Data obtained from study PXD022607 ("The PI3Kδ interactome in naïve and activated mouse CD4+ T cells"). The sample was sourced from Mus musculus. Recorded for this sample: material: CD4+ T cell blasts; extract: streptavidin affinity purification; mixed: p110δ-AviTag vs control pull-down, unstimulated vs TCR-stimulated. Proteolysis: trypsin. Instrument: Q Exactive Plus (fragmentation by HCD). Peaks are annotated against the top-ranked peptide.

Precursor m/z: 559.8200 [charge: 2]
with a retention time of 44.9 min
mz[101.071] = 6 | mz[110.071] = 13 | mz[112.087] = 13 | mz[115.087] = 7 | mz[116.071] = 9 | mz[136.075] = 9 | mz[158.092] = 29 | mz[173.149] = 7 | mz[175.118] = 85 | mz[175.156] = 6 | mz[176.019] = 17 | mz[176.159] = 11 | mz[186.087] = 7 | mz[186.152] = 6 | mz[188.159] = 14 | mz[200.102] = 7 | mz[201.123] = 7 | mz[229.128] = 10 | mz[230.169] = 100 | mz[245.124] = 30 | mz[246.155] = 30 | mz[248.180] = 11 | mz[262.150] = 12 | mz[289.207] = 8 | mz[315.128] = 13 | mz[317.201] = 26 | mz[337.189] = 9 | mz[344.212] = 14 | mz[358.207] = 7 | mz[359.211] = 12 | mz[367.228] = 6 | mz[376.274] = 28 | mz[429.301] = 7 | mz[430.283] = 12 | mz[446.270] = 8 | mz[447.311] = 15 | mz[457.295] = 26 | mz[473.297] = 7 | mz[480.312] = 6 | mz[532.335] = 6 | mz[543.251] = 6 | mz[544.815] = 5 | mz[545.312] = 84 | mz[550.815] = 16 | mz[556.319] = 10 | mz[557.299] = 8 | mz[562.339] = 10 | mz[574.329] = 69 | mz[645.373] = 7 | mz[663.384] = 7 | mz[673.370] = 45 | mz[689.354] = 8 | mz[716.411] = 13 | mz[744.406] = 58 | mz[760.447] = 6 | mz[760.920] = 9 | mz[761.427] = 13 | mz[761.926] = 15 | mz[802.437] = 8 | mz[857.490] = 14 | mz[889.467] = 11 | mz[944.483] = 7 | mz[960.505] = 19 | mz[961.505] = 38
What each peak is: 175.118 y_1 +R, 262.150 y_2 +S, 446.270 y_4 +AI, 574.329 y_5 +Q, 689.354 y_6 +D, 802.437 y_7 +L, 317.201 b_1 +[TMT6plex]-S, 430.283 b_2 +L, 545.312 b_3 +D, 673.370 b_4 +Q, 744.406 b_5 +A, 857.490 b_6 +I, 158.092 y_1-NH3, 245.124 y_2-NH3, 358.207 y_3-NH3, 556.319 y_5-H2O, 557.299 y_5-NH3, 289.207 a_1, 645.373 a_4, 716.411 a_5, 550.815 p-H2O^2, 200.102 internal-QA, 201.123 internal-IS, 315.128 internal-DQA, 101.071 imm. Q, 112.087 imm. R-NH3, 230.169 whole tag
Interpretation: [TMT6plex]-SLDQAISR, 0.99
PTMs: a TMT 6/10/11-plex tag on the N-terminus; Formula: C44[13C]4H84N13[15N]O16; Calculated mass: 1117.6294 Da; Bonds covered: 7 of 7; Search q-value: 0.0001; Precursor neutral mass: 1117.625 Da